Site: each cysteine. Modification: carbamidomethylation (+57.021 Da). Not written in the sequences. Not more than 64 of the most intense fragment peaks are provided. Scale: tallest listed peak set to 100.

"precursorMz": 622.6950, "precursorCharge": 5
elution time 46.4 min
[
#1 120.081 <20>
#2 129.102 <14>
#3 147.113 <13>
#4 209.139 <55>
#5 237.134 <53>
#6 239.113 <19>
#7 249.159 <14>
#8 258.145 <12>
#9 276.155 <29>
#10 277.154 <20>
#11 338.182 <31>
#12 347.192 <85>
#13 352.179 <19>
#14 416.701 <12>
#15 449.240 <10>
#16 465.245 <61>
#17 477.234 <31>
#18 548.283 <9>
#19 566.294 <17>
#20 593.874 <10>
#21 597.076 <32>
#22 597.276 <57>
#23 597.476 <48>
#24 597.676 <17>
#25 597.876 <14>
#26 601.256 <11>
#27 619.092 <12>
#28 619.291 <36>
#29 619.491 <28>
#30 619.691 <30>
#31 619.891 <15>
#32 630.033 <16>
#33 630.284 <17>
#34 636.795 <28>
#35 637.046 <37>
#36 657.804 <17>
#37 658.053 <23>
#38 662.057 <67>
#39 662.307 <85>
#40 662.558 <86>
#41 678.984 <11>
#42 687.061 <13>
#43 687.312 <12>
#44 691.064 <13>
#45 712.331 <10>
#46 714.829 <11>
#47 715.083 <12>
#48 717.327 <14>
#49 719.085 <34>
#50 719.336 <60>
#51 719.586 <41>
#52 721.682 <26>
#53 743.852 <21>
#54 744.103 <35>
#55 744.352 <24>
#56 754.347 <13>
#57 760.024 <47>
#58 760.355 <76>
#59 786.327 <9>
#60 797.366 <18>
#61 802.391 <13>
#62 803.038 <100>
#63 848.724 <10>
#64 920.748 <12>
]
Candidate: HVLDTHEDGQSRMPLCCVHCRARFK (prob. 0.90)
Mods: only the fixed ones; Elemental formula: C128H205N45O38S4; Calculated mass: 3108.4375 Da; Mass error: +0.4 ppm; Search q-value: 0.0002; Protein's organism: Trichoplusia ni; Order not fixed by the main ion series: H1-V2, G9-M13, P14-F24
Peak assignments: 147.113 is y1, 802.391 is y12^2+, 721.682 is y17^3+, 760.024 is y18^3+, 803.038 is y19^3+, 848.724 is y20^3+, 920.748 is y22^3+, 237.134 is b2, 465.245 is b4, 566.294 is b5, 352.179 is b6^2+, 416.701 is b7^2+, 129.102 is y1-18, 277.154 is y2-17, 548.283 is b5-18, 209.139 is a2, 619.092 is precursor-18^5+, 619.291 is precursor-17^5+, 120.081 is imm F, 619.491 is precursor-17^5+ iso1, 619.691 is precursor-17^5+ iso2, 619.891 is precursor-17^5+ iso3, 760.355 is y18^3+ iso1

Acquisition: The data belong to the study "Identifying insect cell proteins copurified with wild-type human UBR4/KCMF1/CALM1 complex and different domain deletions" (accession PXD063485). Material from Trichoplusia ni was analysed. Experimental condition: strain: High Five cells; material: purified recombinant human UBR4/KCMF1/CALM1 complex with copurified insect proteins; extract: HisTrap affinity and size-exclusion purification. The digestion used trypsin. MS/MS on Orbitrap Exploris 480, fragmentation by HCD.